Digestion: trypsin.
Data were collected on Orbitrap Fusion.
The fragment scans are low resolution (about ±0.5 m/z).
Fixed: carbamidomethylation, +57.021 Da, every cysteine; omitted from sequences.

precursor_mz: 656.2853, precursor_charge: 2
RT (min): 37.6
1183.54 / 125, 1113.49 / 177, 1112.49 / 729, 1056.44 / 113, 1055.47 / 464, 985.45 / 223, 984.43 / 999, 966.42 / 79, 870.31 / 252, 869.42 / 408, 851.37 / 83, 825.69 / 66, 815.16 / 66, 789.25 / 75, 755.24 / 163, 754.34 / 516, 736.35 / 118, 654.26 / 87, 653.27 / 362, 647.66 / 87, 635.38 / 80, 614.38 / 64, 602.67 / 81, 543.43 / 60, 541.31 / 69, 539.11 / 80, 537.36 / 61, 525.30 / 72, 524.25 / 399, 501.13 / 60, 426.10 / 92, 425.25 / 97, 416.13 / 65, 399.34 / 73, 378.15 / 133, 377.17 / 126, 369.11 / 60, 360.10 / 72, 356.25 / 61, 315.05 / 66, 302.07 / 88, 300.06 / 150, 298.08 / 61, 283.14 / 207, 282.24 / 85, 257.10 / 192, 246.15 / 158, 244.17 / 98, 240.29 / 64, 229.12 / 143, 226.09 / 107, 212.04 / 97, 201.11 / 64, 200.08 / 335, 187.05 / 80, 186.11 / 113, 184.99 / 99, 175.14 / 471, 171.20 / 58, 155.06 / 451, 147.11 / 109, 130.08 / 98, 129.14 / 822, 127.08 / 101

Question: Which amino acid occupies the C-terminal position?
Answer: R, arginine.

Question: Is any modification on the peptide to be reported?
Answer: No reportable modification.

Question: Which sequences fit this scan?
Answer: {"GAAGADDTEFMAR": "99%"}

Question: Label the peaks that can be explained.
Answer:
| m/z | ion |
|---|---|
| 129.14 | b2 |
| 175.14 | y1 |
| 200.08 | b3 |
| 229.12 | a4 or y2-NH3 |
| 246.15 | y2 |
| 257.10 | b4 |
| 360.10 | y3-NH3 |
| 377.17 | y3 |
| 378.15 | y6 2+ |
| 425.25 | b6-H2O |
| 524.25 | y4 |
| 525.30 | y4 M+1 |
| 635.38 | y5-H2O |
| 653.27 | y5 |
| 654.26 | y5 M+1 |
| 736.35 | y6-H2O |
| 754.34 | y6 |
| 755.24 | y6 M+1 |
| 851.37 | y7-H2O |
| 869.42 | y7 |
| 870.31 | y7 M+1 |
| 966.42 | y8-H2O |
| 984.43 | y8 |
| 985.45 | y8 M+1 |
| 1055.47 | y9 |
| 1056.44 | y9 M+1 |
| 1112.49 | y10 |
| 1113.49 | y10 M+1 |
| 1183.54 | y11 |

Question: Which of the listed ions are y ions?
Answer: y1, y2, y3, y4, y5, y6, y7, y8, y9, y10 and y11.

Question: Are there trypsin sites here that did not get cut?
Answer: There are none.

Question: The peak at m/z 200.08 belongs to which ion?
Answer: Identity of m/z 200.08: b3 - the first 3 residues (GAA), charge 1+.